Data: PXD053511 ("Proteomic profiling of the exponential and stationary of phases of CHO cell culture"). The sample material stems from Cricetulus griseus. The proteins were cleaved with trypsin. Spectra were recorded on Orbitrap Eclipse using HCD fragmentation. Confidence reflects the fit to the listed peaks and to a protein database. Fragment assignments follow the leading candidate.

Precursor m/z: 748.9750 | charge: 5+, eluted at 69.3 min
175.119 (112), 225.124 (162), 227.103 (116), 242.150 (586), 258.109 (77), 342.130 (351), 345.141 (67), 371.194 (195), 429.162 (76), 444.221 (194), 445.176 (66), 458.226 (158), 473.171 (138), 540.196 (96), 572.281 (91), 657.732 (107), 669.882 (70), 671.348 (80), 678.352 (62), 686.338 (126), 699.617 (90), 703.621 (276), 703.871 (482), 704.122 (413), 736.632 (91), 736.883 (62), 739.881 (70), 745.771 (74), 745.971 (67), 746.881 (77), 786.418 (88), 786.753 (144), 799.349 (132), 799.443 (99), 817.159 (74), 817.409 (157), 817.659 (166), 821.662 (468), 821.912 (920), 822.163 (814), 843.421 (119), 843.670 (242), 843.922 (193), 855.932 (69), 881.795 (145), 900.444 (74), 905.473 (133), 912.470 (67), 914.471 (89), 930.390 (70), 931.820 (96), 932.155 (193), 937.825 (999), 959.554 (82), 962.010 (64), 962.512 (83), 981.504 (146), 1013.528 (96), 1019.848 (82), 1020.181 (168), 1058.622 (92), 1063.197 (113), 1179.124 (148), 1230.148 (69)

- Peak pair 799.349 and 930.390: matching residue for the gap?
  Taking the difference yields 131.041, in agreement with methionine (M), residue mass 131.040.

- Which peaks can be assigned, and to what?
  {"y1 +R": 175.119, "y4 +PGD": 444.221, "y5 +Q": 572.281, "y6 +V": 671.348, "y7 +K": 799.443, "y8 +D": 914.471, "y12++": 678.352, "y13++ +H": 746.881, "y15++ +FA": 855.932, "y16++ +L": 912.470, "y17++ +V": 962.010, "y21++": 1179.124, "y21+++": 786.418, "y24+++ +GQT": 881.795, "y25+++ +A": 905.473, "y26+++ +P": 937.825, "y27+++ +M": 981.504, "y28+++ +D": 1019.848, "b2 +LQ": 242.150, "b3 +E": 371.194, "b4 +S": 458.226, "b7 +PED": 799.349, "b8 +M": 930.390, "b2-NH3": 225.124, "int PED": 342.130, "int QES": 345.141, "int SPED": 429.162, "int PEDM": 473.171, "y21+++ isotope": 786.753, "y17++ isotope": 962.512, "y28+++ isotope": 1020.181}

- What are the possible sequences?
  LQESPEDMPAGQTPHTVVLFAHNDLVDKVQPGDR
Posterior probability: 0.99

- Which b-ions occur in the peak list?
  b2, b3, b4, b7 and b8.

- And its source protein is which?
  DNA replication licensing factor MCM4 (H671_4g12056, A0A061I3T5), residues 382 to 415; the same sequence is also encoded elsewhere (other genes: 1).

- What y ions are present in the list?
  y1, y4, y5, y6, y7, y8, y12, y13, y15, y16, y17, y21, y24, y25, y26, y27 and y28.

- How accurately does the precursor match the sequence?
  Calculated m/z: 748.9726; error: +3.3 ppm.